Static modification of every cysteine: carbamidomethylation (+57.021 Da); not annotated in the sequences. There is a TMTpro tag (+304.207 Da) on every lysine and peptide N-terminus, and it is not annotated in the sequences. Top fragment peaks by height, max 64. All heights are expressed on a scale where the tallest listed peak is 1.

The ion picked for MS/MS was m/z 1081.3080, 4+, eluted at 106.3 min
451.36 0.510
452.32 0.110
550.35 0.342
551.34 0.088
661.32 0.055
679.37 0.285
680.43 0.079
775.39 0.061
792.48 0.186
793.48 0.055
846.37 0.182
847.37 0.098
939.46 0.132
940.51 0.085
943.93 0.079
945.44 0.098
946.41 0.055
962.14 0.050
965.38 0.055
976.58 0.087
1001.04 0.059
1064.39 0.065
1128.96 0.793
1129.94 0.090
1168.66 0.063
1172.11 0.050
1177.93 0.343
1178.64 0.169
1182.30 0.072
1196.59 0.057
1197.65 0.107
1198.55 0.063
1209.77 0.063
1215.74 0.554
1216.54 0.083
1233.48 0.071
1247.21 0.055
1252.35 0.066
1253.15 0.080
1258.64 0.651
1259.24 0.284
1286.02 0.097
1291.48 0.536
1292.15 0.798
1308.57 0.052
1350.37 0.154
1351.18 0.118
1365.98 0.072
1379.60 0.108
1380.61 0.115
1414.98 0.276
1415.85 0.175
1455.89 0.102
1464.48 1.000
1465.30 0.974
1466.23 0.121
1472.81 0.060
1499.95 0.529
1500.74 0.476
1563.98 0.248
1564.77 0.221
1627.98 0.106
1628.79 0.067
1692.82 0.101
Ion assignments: 451.36: y(1) +K | 550.35: y(2) +V | 679.37: y(3) +E | 792.48: y(4) +L | 939.46: y(5) +F | 1196.59: y(7) +QE | 1253.15: y(32)(3+) | 965.38: b(6) | 1308.57: b(9) +VED | 1379.60: b(10) +A | 1182.30: b(20)(2+) | 1350.37: b(23)(2+) +HQA | 1464.48: b(25)(2+) +EV | 1499.95: b(26)(2+) +A | 1563.98: b(27)(2+) +Q | 1627.98: b(28)(2+) +Q | 661.32: y(3)-H2O | 775.39: y(4)-NH3 | 1178.64: y(7)-H2O | 1414.98: b(24)(2+) or y(23)-H2O(2+) | 452.32: y(1) M+1 | 551.34: y(2) M+1 | 680.43: y(3) M+1 | 793.48: y(4) M+1 | 940.51: y(5) M+1 | 1380.61: b(10) M+1
Peptide call: NFTQGLVEDAPDGSDASQLLHQAEVAQQEFLEVK
Est. probability: 99%
Mods: only the fixed ones
Molecular formula: C177[13C]14H299N45[15N]4O64
Precursor error: +0.7 ppm
Bond coverage: 15 of 33
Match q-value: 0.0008
Protein: Microtubule-actin cross-linking factor 1, isoforms 1/2/3/4/5 (MACF1, Q9UPN3)
Position in protein: 5076-5109
Organism: Homo sapiens
Precursor neutral mass: 4321.203 Da
Residues whose order the peaks leave open: N1-F2, T3-L6, V7-D9, P11-L20, H21-A23, E24-V25

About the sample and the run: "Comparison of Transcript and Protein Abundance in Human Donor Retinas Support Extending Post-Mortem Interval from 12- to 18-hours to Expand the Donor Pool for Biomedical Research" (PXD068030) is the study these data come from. Origin (species): Homo sapiens. Recorded for this sample: material: retina (macular punch inferior to fovea); mixed in multiplex: post-mortem interval 12 h and 18 h, 7 donors; fraction: high pH fraction 24% acetonitrile. Peptides were produced with trypsin as the protease. Instrument and fragmentation method: Orbitrap Eclipse, CID. Expect fragment mass errors of up to 0.5 m/z.